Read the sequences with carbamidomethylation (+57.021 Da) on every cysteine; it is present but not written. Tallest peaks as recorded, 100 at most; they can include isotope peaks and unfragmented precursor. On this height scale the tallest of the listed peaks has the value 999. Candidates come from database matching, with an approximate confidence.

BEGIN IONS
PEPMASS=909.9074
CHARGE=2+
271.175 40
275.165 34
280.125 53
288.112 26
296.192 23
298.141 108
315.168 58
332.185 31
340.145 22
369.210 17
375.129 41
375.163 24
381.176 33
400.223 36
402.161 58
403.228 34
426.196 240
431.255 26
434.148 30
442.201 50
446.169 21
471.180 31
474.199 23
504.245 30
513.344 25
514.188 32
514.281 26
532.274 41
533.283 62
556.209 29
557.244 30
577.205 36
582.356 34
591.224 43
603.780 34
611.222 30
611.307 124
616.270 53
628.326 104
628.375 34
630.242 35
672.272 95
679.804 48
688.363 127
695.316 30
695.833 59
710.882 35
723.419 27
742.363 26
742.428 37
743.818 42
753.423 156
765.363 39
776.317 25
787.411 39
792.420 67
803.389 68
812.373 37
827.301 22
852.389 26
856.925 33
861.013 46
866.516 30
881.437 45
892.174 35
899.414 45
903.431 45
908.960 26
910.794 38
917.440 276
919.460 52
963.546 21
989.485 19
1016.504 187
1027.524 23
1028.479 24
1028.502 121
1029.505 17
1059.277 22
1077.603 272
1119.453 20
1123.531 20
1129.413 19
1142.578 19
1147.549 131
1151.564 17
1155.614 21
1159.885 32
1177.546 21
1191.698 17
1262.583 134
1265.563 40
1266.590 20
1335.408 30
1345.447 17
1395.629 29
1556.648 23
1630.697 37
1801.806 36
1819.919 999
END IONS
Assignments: 403.228 -> y3 +DLR, 532.274 -> y4 +E, 688.363 -> y6 +GV, 803.389 -> y7 +D, 917.440 -> y8 +N, 1016.504 -> y9 +V, 1147.549 -> y10 +M, 1262.583 -> y11 +D, 298.141 -> b3 +(+26)-EAA, 426.196 -> b4 +Q, 557.244 -> b5 +M, 672.272 -> b6 +D, 271.175 -> y2-NH3, 899.414 -> y8-H2O, 280.125 -> b3-H2O, 446.169 -> int(AQMD)
Rank 1: (+26)-EAAQMDMVNDGVEDLR (fairly confident, 90%)
Calculated monoisotopic mass: 1817.7924 Da | Cleavages seen: 10 of 15 | Source protein: Glutathione S-transferase P 1 (Gstp1, P19157) | Position in protein: 86-101 | Observed mass: 1817.800 Da

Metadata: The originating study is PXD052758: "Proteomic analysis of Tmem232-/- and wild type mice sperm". Sample species: Mus musculus. Recorded for this sample: material: sperm from caudal epididymis; time: 8 weeks old; multiplexed genotypes: Tmem232 knockout and wild type. Digestion was done with trypsin. Instrument | timsTOF Pro. The peak lists were processed by MaxQuant, which moves fragments of known charge to their 1+ m/z.